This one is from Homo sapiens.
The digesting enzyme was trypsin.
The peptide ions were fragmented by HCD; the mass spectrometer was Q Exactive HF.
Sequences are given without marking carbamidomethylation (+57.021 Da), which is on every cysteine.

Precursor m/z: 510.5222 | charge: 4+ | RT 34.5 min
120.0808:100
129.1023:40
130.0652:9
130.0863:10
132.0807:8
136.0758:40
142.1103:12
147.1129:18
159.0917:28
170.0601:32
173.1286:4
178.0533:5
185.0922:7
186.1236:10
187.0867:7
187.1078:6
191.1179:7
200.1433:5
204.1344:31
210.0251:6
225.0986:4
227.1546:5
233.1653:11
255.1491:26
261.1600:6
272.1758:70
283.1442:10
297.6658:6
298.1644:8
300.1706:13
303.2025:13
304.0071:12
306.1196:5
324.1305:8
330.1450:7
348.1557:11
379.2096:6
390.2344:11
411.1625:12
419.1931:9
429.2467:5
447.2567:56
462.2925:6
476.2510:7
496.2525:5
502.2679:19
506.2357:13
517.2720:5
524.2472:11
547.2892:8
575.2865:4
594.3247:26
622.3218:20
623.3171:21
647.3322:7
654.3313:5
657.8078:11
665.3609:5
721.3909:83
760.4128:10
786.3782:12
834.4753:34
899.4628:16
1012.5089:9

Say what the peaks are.
y1 +K 147.11, y2 +G 204.13, y3 +V 303.20, y4 +S 390.23, y5 +G 447.26, y6 +F 594.32, y6^2 297.67, y7 +A 665.36, y10 +PSY 1012.51, b3 +GEH 324.13, b4 +S 411.16, b5 +I 524.25, b6 +V 623.32, b7 +Y 786.38, b8 +L 899.46, y1-H2O 129.10, y1-NH3 130.09, y2-H2O 186.12, y2-NH3 187.11, y5-H2O 429.25, b3-H2O 306.12, b5-H2O 506.24, a5 496.25, internal PS 185.09, internal HS 225.10, internal PSY-H2O 330.15, internal PSY 348.16, internal PSYA 419.19, internal KPSY 476.25, immonium F 120.08, immonium Y 136.08

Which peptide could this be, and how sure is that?
1) GEHSIVYLKPSYAFGSVGK, probability 0.99

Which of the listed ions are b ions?
b3, b4, b5, b6, b7 and b8.

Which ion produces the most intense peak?
You are looking at immonium F at m/z 120.0808, which corresponds to the immonium ion of phenylalanine.